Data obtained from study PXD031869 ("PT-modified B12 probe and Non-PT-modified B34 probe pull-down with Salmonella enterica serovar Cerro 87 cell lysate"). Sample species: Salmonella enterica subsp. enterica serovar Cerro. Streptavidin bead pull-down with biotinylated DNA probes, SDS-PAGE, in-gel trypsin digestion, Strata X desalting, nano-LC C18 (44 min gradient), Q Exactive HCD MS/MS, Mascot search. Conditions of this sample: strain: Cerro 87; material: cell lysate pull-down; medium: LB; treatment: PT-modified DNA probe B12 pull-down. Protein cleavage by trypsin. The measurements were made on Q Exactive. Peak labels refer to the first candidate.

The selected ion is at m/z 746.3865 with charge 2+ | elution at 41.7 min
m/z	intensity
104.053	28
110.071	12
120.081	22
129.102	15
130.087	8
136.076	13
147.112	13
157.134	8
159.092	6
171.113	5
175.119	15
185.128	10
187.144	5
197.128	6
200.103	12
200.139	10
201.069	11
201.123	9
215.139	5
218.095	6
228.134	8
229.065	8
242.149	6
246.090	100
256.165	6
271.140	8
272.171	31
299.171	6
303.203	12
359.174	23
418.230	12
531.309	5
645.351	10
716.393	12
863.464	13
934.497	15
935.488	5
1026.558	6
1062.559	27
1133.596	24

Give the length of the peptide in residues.
The peptide is 15 residues long.

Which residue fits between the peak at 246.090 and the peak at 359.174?
The spacing of 113.084 matches leucine or isoleucine (L/I), whose residue mass is 113.084.

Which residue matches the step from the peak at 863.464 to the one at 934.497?
The gap comes to 71.033. The residue that fits is alanine (A), residue mass 71.037.

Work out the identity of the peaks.
147.112 y_1+ +K, 303.203 y_3+ +GV, 418.230 y_4+ +D, 531.309 y_5+ +I, 645.351 y_6+ +N, 716.393 y_7+ +A, 863.464 y_8+ +F, 934.497 y_9+ +A, 1062.559 y_11+ +GA, 1133.596 y_12+ +A, 246.090 b_2+ +MN, 359.174 b_3+ +I, 129.102 y_1-H2O+, 130.087 y_1-NH3+, 229.065 b_2-NH3+, 218.095 a_2+, 157.134 int(IA-CO), 185.128 int(IA), 200.103 int(AGA), 200.139 int(NI-CO), 228.134 int(NI), 242.149 int(IAG), 271.140 int(AGAA), 299.171 int(NIA), 104.053 Imm-M, 120.081 Imm-F

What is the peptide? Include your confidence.
MNIAGAAFANIDGVK
P(correct): 0.99

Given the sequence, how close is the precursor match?
The mass error is +2.2 ppm, as the calculated m/z is 746.3849.